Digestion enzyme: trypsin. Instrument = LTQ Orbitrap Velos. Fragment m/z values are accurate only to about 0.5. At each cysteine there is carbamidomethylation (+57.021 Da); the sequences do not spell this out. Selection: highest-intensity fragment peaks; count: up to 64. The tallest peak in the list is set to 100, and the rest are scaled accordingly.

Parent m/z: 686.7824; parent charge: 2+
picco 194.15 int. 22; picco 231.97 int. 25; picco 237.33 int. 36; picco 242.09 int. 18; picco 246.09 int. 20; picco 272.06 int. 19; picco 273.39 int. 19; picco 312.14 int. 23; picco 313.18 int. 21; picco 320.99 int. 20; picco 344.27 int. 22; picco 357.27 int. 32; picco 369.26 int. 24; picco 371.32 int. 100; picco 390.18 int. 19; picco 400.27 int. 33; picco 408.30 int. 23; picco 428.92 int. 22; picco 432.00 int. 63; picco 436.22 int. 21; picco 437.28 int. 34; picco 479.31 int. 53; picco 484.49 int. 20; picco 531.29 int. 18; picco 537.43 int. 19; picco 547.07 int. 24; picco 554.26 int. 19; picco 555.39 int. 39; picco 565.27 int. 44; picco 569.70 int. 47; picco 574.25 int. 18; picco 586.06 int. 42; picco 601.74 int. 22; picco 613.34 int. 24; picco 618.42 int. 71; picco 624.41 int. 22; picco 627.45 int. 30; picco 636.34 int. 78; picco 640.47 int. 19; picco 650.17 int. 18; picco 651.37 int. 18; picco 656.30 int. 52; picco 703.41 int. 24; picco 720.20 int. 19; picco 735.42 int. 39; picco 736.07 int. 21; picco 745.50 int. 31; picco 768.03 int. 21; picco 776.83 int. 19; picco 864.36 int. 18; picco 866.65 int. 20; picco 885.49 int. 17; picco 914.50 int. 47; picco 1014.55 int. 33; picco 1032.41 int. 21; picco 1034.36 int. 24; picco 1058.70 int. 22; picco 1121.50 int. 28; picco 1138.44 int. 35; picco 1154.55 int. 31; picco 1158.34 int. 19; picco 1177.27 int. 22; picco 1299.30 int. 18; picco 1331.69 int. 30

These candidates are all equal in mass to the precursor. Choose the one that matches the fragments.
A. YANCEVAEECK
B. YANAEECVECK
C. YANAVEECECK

A - YANCEVAEECK.

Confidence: 99%
Peak annotations:
| m/z | ion |
|---|---|
| 436.22 | y3 |
| 565.27 | y4 |
| 569.70 | y9^2 |
| 636.34 | y5 |
| 720.20 | b6-17 |
| 735.42 | y6 |
| 864.36 | y7 |
| 1121.50 | y9-17 |
| 1138.44 | y9 |